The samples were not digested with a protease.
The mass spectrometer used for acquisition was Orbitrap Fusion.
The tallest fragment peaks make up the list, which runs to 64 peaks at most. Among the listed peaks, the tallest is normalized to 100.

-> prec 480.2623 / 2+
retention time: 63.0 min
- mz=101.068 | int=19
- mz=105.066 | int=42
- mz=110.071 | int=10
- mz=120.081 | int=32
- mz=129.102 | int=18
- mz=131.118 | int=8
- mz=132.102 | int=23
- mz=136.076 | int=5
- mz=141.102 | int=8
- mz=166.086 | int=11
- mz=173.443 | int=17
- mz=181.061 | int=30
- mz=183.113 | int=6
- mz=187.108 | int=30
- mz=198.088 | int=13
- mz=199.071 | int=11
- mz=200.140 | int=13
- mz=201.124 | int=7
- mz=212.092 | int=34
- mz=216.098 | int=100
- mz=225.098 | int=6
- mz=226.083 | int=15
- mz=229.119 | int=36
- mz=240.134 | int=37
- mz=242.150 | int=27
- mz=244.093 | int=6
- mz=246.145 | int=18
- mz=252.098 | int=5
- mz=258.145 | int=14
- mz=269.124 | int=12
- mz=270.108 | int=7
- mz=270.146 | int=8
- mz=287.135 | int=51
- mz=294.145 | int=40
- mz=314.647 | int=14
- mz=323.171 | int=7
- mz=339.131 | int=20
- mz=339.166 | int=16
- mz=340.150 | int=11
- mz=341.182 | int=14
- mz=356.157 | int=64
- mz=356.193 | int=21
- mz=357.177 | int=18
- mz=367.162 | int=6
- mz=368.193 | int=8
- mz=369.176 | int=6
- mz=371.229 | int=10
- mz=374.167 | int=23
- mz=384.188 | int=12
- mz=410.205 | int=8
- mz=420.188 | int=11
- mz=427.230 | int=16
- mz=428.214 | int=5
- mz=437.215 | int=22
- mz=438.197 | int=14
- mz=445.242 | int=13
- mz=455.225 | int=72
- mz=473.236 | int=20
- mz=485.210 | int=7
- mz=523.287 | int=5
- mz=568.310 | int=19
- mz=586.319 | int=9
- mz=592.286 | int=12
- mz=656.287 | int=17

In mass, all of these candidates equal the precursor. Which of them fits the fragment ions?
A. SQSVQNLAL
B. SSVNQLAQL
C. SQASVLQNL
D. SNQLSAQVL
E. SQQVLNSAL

SQASVLQNL, candidate C. Matched ions (b and y): 2 for A, 1 for B, 7 for C, 1 for D and 2 for E.

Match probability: 0.99
Fragment matches: y1 132.10, y2 246.15, b2 216.10, b3 287.14, b4 374.17, b5 473.24, b6 586.32, y2-NH3 229.12, y3-H2O 356.19, y3-NH3 357.18, b2-H2O 198.09, b2-NH3 199.07, b3-H2O 269.12, b3-NH3 270.11, b4-H2O 356.16, b5-H2O 455.23, b6-H2O 568.31, a5 445.24, internal SV 187.11, internal ASV-H2O 240.13, internal LQ 242.15, internal ASV 258.15, internal ASVL 371.23